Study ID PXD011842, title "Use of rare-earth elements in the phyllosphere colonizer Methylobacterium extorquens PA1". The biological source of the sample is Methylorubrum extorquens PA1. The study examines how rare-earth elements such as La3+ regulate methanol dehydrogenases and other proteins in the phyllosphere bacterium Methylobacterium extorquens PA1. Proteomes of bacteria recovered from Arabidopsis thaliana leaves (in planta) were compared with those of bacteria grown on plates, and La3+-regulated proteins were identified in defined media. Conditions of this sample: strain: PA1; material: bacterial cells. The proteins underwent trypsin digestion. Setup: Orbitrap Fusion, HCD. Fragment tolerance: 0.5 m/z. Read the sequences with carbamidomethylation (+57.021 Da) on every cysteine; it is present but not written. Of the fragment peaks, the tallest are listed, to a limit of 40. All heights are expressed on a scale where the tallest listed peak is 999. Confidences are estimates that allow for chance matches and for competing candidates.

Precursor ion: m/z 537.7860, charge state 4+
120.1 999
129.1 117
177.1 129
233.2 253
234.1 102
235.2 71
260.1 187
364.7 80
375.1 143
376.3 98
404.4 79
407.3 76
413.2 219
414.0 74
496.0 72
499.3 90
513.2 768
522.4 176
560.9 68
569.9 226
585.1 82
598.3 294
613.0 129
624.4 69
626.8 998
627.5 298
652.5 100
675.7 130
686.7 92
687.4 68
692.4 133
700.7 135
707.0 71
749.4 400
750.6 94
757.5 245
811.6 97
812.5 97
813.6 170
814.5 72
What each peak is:
y2 +LK	260.1
y3 +D	375.1
y4 +F	522.4
y6 +GL	692.4
y7 +G	749.4
b8^2	413.2
b10^2 +AE	513.2
b11^2 +I	569.9
b12^2 +G	598.3
b14^2 +GF	700.7
b16^2 +GG	757.5
y1-H2O	129.1
b11-H2O^2	560.9
y12^2 or b13^2	626.8
imm(F)	120.1
y7 isotope	750.6
What it could be:
- ATRRPGADAEIGGFGGLFDLK (99%)
Formula: C95H150N28O29 | Explained intensity: 67% | Backbone bonds with an ion: 10 of 20 | Protein match: Phosphoribosylformylglycinamidine cyclo-ligase (purM, A0AAX3WL74) | Species: Methylorubrum extorquens | Residues whose order the peaks leave open: A1-D8, A9-E10, G13-F14, L20-K21